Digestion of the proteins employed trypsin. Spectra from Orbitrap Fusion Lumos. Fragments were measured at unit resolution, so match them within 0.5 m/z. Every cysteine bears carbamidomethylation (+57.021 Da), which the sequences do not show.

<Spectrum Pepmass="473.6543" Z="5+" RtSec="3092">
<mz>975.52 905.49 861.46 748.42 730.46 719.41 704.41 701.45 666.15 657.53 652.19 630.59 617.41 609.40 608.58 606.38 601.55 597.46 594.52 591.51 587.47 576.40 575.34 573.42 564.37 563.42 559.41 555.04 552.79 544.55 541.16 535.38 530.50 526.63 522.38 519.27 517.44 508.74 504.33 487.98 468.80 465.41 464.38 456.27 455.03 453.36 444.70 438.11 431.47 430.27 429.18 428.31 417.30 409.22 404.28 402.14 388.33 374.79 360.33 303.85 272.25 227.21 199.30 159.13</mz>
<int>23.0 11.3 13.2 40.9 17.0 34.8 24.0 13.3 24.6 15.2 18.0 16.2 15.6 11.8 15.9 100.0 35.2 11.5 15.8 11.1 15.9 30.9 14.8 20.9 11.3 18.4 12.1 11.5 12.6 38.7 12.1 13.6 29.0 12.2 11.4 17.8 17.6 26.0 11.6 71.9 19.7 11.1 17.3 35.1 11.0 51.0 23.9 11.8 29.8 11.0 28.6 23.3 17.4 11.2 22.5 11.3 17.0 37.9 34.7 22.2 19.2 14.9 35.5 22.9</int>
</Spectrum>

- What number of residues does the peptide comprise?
  It has 19 residues.

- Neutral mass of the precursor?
  2363.235 Da, from (m/z − 1.00728) × 5.

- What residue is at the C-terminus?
  Arginine (R)

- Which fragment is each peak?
  - y3 +KTR, 404.28
- y4 +D, 519.27
- y5 +S, 606.38
- y5^2, 303.85
- y6 +I, 719.41
- y6^2, 360.33
- y7 +W, 905.49
- y7^2, 453.36
- y14^3, 591.51
- b2 +IL, 227.21
- b8^2, 487.98
- b9^2 +I, 544.55
- b10^2 +N, 601.55
- b11^2 +E, 666.15
- y6-H2O, 701.45
- b5-H2O, 575.34
- b5-NH3, 576.40
- a2, 199.30
- b6 or b12^2, 730.46
- immonium W, 159.13

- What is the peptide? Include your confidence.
  ILPRLHEDINEEWISDKTR 90%